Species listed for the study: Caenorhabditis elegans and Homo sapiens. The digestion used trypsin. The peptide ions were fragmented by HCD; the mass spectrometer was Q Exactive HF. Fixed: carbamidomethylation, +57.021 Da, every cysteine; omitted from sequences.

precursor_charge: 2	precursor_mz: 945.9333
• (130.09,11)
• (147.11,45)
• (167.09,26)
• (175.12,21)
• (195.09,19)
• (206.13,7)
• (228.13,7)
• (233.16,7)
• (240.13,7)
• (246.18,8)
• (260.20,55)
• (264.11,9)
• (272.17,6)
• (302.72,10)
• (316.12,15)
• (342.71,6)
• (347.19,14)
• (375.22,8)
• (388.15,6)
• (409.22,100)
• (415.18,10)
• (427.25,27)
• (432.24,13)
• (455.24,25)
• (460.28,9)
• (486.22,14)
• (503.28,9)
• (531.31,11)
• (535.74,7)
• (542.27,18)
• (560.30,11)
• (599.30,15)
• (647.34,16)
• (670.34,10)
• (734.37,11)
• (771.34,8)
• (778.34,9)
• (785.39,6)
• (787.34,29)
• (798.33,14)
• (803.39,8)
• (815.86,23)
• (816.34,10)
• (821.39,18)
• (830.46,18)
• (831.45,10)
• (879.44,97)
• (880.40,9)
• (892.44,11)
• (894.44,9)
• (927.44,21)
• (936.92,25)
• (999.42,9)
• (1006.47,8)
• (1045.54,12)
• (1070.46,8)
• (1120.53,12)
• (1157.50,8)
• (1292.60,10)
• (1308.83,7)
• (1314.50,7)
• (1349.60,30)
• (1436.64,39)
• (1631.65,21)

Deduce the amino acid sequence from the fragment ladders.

With m/z 945.9333 and charge 2+, the precursor has a neutral mass of 1889.852 Da.

y ladder as read from the C-terminus, with water plus a proton (19.018) as the base:
y1 147.11: +128.09 = K
y2 260.20: +113.09 = L/I
y3 375.22: +115.02 = D
y4 432.24: +57.02 = G
y5 503.28: +71.04 = A
y6 560.30: +57.02 = G
y7 647.34: +87.04 = S
y8 734.37: +87.03 = S
y9 821.39: +87.02 = S
y10 892.44: +71.05 = A
y11 1006.47: +114.03 = N
y12 1120.53: +114.06 = N
y ion 1349.60: +229.07 = maybe D + N; order not shown
y ion 1436.64: +87.04 = S
MH+ - last y ion: 454.22 = a gap, left open

Start at 1.007 (a proton) and follow the b series from the N-terminus:
b ion 455.24: +454.23 = a gap, left open
b ion 542.27: +87.03 = S
b ion 599.30: +57.03 = G
b ion 771.34: +172.04 = maybe D + G; order not shown
b ion 999.42: +228.08 = maybe M + P, or N + N; order not shown
b ion 1070.46: +71.04 = A
b ion 1157.50: +87.04 = S

Together the steps give [454.23]SG[172.04]NNASSSGAGDLK, with each open stretch written as its mass. Mass does not tell L from I, so L stands for either.

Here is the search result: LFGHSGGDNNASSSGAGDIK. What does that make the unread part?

454.23 Da is LFGH, whose residues add up to 454.233.
172.04 Da is GD, whose residues add up to 172.048.
Peptide mass: 1889.850 Da (calculated).

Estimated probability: 0.99
Peak labels:
* 260.20 = y2+
* 147.11 = y1+
* 1436.64 = y16+
* 1349.60 = y15+
* 787.34 = y17++
* 427.25 = a4+
* 167.09 = GH-CO internal
* 936.92 = p-H2O++
* 455.24 = b4+
* 815.86 = y18++
* 1631.65 = b18+
* 195.09 = GH internal
* 821.39 = y9+
* 542.27 = b5+
* 647.34 = y7+
* 599.30 = b6+
* 432.24 = y4+
* 1120.53 = y12+
* 892.44 = y10+
* 560.30 = y6+
* 130.09 = y1-NH3+
* 734.37 = y8+
* 816.34 = b18++
* 778.34 = y17-H2O++
* 503.28 = y5+
* 999.42 = b10+
* 803.39 = y9-H2O+
* 1070.46 = b11+
* 1157.50 = b12+
* 771.34 = b8+
* 1006.47 = y11+
* 375.22 = y3+
* 535.74 = b11++
* 233.16 = a2+